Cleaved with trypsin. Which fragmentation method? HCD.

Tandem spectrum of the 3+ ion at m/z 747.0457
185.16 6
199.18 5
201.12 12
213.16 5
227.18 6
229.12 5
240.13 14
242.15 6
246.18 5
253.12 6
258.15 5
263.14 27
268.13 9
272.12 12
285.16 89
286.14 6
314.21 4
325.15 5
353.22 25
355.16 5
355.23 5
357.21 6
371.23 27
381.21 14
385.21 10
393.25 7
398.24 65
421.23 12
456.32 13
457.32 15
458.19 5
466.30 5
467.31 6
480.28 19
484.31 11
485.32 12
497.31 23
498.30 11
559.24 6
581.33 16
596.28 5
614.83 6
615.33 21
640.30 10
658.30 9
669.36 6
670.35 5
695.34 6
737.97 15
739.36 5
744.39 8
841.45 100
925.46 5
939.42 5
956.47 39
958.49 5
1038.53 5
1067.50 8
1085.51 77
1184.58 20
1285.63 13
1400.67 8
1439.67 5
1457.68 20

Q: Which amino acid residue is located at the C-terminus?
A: Lysine, written K.

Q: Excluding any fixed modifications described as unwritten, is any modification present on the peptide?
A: Yes. Modification(s): carbamylation on the N-terminus.

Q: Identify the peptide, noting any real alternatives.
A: [Carbamyl]-QILVGDIGDTVEDPYTSFVK
Confidence: almost certain
Could also be: none

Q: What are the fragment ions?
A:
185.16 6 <int(LV-CO)>
199.18 5 <int(IL-CO)>
201.12 12 <int(TV)>
213.16 5 <int(LV)>
227.18 6 <int(IL)>
229.12 5 <int(DI)>
240.13 14 <?>
242.15 6 <?>
246.18 5 <y2+>
253.12 6 <?>
258.15 5 <?>
263.14 27 <?>
268.13 9 <b2-NH3+>
272.12 12 <int(VGD)>
285.16 89 <b2+>
286.14 6 <int(GDI)>
314.21 4 <?>
325.15 5 <?>
353.22 25 <?>
355.16 5 <?>
355.23 5 <?>
357.21 6 <?>
371.23 27 <?>
381.21 14 <b3-NH3+>
385.21 10 <int(LVGD)>
393.25 7 <y3+>
398.24 65 <b3+>
421.23 12 <y7++>
456.32 13 <?>
457.32 15 <?>
458.19 5 <?>
466.30 5 <?>
467.31 6 <?>
480.28 19 <y4+>
484.31 11 <?>
485.32 12 <?>
497.31 23 <b4+>
498.30 11 <?>
559.24 6 <?>
581.33 16 <y5+>
596.28 5 <int(PYTSF)>
614.83 6 <?>
615.33 21 <?>
640.30 10 <?>
658.30 9 <?>
669.36 6 <b6+>
670.35 5 <?>
695.34 6 <int(PYTSFV)>
737.97 15 <?>
739.36 5 <?>
744.39 8 <y6+>
841.45 100 <y7+>
925.46 5 <?>
939.42 5 <?>
956.47 39 <y8+>
958.49 5 <?>
1038.53 5 <?>
1067.50 8 <y9-H2O+>
1085.51 77 <y9+>
1184.58 20 <y10+>
1285.63 13 <y11+>
1400.67 8 <y12+>
1439.67 5 <y13-H2O+>
1457.68 20 <y13+>

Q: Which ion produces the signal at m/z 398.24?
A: For m/z 398.24, the assignment is b3+: the first 3 residues (QIL), charge 1+.